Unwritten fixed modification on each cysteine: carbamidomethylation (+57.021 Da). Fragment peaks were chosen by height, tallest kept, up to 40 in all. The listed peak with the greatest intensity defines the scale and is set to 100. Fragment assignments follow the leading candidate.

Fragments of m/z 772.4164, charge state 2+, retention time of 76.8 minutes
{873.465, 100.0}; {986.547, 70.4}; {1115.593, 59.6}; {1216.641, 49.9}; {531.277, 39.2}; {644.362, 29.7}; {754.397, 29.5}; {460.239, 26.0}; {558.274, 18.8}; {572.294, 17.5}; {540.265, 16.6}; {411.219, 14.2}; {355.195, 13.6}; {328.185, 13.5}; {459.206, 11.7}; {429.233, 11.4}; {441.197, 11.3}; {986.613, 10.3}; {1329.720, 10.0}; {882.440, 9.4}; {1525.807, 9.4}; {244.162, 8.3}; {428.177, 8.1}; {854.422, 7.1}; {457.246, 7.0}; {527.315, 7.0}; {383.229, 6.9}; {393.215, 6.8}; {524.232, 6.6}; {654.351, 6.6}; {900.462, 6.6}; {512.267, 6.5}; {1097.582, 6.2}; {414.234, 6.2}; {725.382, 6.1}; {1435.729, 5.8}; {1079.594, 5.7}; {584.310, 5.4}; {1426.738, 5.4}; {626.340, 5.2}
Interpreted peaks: 244.162 [y2 +PK] | 460.239 [y4 +SE] | 531.277 [y5 +A] | 644.362 [y6 +L] | 873.465 [y8 +TQ] | 986.547 [y9 +L] | 1115.593 [y10 +E] | 1216.641 [y11 +T] | 1329.720 [y12 +L] | 328.185 [b3 +VDL] | 429.233 [b4 +T] | 558.274 [b5 +E] | 900.462 [b8 +LTQ] | 355.195 [y3-H2O] | 1097.582 [y10-H2O] | 1426.738 [y13-H2O] | 411.219 [b4-H2O] | 540.265 [b5-H2O] | 754.397 [b7-H2O] | 414.234 [internal TQLA] | 459.206 [internal DLTE]
Assignment: VDLTELTQLASEPK (prob. 99%)
Chemical formula: C67H114N16O25
Calculated mass: 1542.8141 Da
Precursor error: +2.7 ppm
Bond coverage: 9 of 13
Neutral mass: 1542.818 Da
Order taken from the database: V1-D2, T7-Q8, S11-E12, P13-K14

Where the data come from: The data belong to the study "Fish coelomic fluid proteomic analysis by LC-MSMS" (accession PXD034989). Enzyme used for proteolysis: trypsin. Acquisition instrument: timsTOF Pro.